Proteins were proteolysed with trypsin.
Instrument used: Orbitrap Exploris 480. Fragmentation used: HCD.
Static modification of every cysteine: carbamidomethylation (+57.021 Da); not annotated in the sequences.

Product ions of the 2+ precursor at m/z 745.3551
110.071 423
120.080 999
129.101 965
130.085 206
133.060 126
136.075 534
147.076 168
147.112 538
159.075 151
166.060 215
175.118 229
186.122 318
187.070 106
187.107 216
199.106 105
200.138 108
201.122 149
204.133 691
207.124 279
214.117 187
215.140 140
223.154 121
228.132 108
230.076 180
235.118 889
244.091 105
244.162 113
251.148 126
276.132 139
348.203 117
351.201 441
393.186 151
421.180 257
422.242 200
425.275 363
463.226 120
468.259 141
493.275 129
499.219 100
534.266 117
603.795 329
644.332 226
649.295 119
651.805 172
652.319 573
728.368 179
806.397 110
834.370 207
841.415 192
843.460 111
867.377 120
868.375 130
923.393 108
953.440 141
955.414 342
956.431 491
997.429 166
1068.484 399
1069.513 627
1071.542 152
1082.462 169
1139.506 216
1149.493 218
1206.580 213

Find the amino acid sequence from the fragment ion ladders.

The uncharged mass of the precursor at m/z 745.3551 (2+) is 1488.696 Da.

The y-ion series, read from the C-terminus, with a start of 19.018 (water plus a proton):
y1 147.112: +128.094 = K
y2 204.133: +57.021 = G
y3 351.201: +147.068 = F
y4 422.242: +71.041 = A
y5 493.275: +71.033 = A
y? 841.415: +348.140 = a stretch of undetermined residues
y? 956.431: +115.016 = D
y? 1069.513: +113.082 = L/I
y? 1206.580: +137.067 = H
Going from the last y ion to the whole peptide (MH+): 283.12 = a gap (could be P + W, in either order)

b ions, from the N-terminus, starting at a proton (1.007):
b? 187.070: +186.063 = a gap (could be W, or A + D, or E + G, in either order)
b? 421.180: +234.110 = a gap (could be A + Y, or F + S, or H + P, in either order)
b? 534.266: +113.086 = L/I
b? 649.295: +115.029 = D
b? 834.370: +185.075 = a gap (could be A + N, or G + Q, in either order)
b? 997.429: +163.059 = Y
b? 1139.506: +142.077 = possibly A + A
Whole peptide (MH+, less water) minus the last b ion: 332.19 = a stretch of undetermined residues

Given the precursor mass, the b ion at 187.070 and the y ion at 1206.580 break bonds that are 97.06 apart: P

So far the sequence reads (186.063 Da)PHLD(185.075 Da)YAAFGK, with masses in place of the unread parts. Mass does not tell L from I, so L stands for either.

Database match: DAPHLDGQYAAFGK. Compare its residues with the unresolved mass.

- DA: calculated 186.064, observed 186.063
- GQ: calculated 185.080, observed 185.075
Its calculated mass is 1488.700 Da, and the precursor gives 1488.696.

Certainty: near certain, 99%
Explained peaks: 147.112: y1, 204.133: y2, 351.201: y3, 422.242: y4, 493.275: y5, 841.415: y8, 956.431: y9, 1069.513: y10, 1206.580: y11, 603.795: y11++, 652.319: y12++, 187.070: b2, 421.180: b4, 534.266: b5, 649.295: b6, 834.370: b8, 997.429: b9, 499.219: b9++, 1139.506: b11, 129.101: y1-H2O, 130.085: y1-NH3, 186.122: y2-H2O, 187.107: y2-NH3, 159.075: a2, 393.186: a4, 207.124: int(PH-CO), 223.154: int(HL-CO), 235.118: int(PH), 251.148: int(HL), 276.132: int(AFG), 348.203: int(PHL), 463.226: int(PHLD), 110.071: Imm-H, 120.080: Imm-F, 136.075: Imm-Y